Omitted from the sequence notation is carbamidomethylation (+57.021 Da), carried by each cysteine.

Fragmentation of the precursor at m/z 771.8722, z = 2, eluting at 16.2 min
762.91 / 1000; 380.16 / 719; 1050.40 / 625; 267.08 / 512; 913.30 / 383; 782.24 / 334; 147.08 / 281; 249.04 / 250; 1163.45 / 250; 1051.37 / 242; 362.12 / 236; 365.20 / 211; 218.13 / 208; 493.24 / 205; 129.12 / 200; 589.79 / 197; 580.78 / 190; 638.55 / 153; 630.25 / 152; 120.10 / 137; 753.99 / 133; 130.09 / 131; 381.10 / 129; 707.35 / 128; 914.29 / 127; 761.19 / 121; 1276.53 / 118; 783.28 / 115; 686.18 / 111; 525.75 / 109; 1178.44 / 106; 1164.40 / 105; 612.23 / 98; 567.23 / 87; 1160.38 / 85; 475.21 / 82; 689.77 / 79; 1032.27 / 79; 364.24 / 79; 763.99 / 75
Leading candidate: EHLLHMGSASDFAK
Posterior probability: 99%
Elemental formula: C67H103N19O21S
Theoretical neutral mass: 1541.7297 Da
Explained intensity: 87%
Bonds covered: 9 of 13
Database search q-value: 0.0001
Ion assignments:
- precursor-H2O^2, 762.91
- b3, 380.16
- y10, 1050.40
- b2, 267.08
- y9, 913.30
- y8, 782.24
- y1, 147.08
- b2-H2O, 249.04
- y11, 1163.45
- y10 isotope, 1051.37
- b3-H2O, 362.12
- y3, 365.20
- y2, 218.13
- b4, 493.24
- y1-H2O, 129.12
- b11^2, 589.79
- b5, 630.25
- Imm-F, 120.10
- b3 isotope, 381.10
- y7-H2O or y13^2, 707.35
- y9 isotope, 914.29
- y12, 1276.53
- y8 isotope, 783.28
- y10^2, 525.75
- b11, 1178.44
- y11 isotope, 1164.40
- b5-H2O, 612.23
- y5, 567.23
- b4-H2O, 475.21
- b13-H2O^2, 689.77
- y10-H2O, 1032.27

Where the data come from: The study's record names Drosophila melanogaster and Homo sapiens. Sample conditions: strain: S2. Digestion of the proteins employed trypsin. The mass spectrometer was Orbitrap Fusion. Fragments were measured at unit resolution, so match them within 0.5 m/z.